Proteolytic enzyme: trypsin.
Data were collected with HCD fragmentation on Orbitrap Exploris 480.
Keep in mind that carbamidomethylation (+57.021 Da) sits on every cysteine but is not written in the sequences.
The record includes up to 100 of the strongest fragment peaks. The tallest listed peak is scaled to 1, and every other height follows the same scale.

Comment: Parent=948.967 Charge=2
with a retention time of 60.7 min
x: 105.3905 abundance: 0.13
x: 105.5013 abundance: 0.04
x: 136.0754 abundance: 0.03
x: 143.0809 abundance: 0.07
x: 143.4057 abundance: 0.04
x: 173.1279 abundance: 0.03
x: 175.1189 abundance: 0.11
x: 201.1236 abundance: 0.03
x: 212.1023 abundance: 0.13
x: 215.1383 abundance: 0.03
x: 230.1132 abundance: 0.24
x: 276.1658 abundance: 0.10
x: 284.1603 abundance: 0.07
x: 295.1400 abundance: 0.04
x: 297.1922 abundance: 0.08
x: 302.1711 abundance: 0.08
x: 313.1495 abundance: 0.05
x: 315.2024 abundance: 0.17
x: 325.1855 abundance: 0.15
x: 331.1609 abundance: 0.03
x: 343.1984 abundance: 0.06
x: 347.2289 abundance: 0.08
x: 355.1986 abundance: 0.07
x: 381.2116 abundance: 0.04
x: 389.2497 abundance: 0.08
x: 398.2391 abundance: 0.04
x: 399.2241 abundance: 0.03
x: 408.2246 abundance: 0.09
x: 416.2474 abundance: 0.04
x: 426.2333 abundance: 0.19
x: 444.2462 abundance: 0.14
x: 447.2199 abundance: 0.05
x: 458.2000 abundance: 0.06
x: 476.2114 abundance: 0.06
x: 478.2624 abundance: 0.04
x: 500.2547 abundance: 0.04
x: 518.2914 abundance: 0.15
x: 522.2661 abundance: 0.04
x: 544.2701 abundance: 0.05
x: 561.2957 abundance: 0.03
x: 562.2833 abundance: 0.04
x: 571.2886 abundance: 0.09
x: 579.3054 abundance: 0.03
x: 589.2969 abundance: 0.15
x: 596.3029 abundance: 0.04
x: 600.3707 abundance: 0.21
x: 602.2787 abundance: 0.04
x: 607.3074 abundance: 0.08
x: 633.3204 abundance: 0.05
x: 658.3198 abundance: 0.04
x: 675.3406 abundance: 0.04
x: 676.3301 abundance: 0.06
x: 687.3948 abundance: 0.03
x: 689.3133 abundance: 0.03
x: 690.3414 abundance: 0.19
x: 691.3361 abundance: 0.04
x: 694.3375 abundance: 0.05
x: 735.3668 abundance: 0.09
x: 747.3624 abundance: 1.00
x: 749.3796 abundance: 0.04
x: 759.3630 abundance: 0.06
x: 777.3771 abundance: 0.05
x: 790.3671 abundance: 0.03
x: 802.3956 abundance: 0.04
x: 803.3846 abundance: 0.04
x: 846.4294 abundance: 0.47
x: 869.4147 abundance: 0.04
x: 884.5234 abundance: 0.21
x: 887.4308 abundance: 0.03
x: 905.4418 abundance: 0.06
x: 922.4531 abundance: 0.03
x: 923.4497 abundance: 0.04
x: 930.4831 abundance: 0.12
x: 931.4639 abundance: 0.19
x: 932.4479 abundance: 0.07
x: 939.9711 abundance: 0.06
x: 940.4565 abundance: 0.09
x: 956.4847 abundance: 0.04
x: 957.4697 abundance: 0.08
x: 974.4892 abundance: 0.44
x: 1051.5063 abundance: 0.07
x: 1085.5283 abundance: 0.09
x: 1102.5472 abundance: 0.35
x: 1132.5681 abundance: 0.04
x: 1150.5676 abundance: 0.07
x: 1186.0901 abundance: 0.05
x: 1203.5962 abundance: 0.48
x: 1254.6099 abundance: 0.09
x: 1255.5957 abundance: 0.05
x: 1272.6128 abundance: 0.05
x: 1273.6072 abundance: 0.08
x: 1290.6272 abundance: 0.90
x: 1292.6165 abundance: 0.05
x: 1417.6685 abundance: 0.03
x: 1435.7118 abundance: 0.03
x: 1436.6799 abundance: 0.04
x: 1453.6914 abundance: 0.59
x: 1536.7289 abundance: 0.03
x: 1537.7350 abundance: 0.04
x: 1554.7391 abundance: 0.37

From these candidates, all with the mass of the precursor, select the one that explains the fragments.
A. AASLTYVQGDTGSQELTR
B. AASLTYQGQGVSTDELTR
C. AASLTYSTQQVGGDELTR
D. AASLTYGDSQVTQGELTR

It is C, AASLTYSTQQVGGDELTR.

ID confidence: near certain
Ions assigned: 175.1189: y1, 276.1658: y2, 389.2497: y3, 518.2914: y4, 633.3204: y5, 690.3414: y6, 747.3624: y7, 846.4294: y8, 974.4892: y9, 1102.5472: y10, 1203.5962: y11, 1290.6272: y12, 1453.6914: y13, 1554.7391: y14, 143.0809: b2, 230.1132: b3, 343.1984: b4, 444.2462: b5, 607.3074: b6, 694.3375: b7, 923.4497: b9, 1051.5063: b10, 1150.5676: b11, 956.4847: y9-H2O, 957.4697: y9-NH3, 1085.5283: y10-NH3, 1272.6128: y12-H2O, 1273.6072: y12-NH3, 1536.7289: y14-H2O, 869.4147: y16-NH3++, 212.1023: b3-H2O, 325.1855: b4-H2O, 426.2333: b5-H2O, 589.2969: b6-H2O, 676.3301: b7-H2O, 777.3771: b8-H2O, 905.4418: b9-H2O, 1132.5681: b11-H2O, 315.2024: a4, 416.2474: a5, 939.9711: precursor-H2O++, 940.4565: precursor-NH3++, 173.1279: internal SL-CO, 201.1236: internal SL, 215.1383: internal LT, 284.1603: internal SLT-H2O, 302.1711: internal SLT, 136.0754: Imm-Y, 1537.7350: y14-H2O 13C